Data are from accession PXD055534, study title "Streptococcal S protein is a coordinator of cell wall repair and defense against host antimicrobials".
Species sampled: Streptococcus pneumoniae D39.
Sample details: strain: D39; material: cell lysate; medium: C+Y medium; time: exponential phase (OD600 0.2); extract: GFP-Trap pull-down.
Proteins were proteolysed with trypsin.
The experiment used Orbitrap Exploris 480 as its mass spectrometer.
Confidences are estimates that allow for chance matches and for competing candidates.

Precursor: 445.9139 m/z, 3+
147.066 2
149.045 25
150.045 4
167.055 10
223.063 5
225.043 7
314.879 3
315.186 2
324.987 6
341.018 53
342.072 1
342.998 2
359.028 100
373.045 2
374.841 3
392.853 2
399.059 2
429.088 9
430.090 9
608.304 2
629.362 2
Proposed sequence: HEVLEVPASNIK 60%; something unlisted 40%
Precursor neutral mass: 1334.720 Da
Peak labels: y(6)++ (315.186), b(5) (608.304), y(6) (629.362)